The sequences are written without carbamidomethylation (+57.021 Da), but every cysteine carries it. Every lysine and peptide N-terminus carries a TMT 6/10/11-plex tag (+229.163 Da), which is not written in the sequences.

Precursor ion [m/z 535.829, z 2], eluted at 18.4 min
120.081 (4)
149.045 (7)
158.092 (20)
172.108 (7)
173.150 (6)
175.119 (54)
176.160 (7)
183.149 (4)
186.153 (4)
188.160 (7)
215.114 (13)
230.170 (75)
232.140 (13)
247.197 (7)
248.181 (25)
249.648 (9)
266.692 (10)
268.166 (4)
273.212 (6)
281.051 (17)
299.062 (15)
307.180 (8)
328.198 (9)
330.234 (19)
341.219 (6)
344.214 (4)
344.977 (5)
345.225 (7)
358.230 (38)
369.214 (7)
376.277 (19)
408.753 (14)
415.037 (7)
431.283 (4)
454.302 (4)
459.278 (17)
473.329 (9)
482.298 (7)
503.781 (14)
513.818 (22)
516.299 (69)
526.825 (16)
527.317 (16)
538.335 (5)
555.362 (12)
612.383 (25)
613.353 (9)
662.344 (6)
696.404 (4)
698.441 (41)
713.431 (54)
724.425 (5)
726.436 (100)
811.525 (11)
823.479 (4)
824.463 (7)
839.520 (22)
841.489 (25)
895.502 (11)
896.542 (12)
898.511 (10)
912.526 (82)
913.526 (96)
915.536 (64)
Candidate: QTGPLIGR
Probability correct: 99%
Modified residues: only the fixed ones | Chemical formula: C44[13C]4H84N13[15N]O13 | Theoretical neutral mass: 1069.6447 Da | Explained intensity: 55% | Bond coverage: 7 of 7 | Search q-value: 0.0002 | Protein: Teneurin transmembrane protein 1 (Tenm1, A0ABK0LR19) | Protein positions: 2053-2060 | Species: Rattus norvegicus | Order not shown by the fragments: none
Matched peaks:
175.119	y1
232.140	y2
345.225	y3
555.362	y5
612.383	y6
713.431	y7
358.230	b1
459.278	b2
516.299	b3
613.353	b4
726.436	b5
839.520	b6
896.542	b7
158.092	y1-NH3
215.114	y2-NH3
328.198	y3-NH3
538.335	y5-NH3
696.404	y7-NH3
330.234	a1
431.283	a2
698.441	a5
811.525	a6
526.825	prec-H2O²⁺
527.317	prec-NH3²⁺
268.166	internal GPL
369.214	internal TGPL
230.170	intact tag

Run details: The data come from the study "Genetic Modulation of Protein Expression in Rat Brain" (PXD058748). Sample species: Rattus norvegicus. The sample: material: whole brain. Digestion: trypsin. Instrument = Orbitrap Fusion; fragmentation = HCD.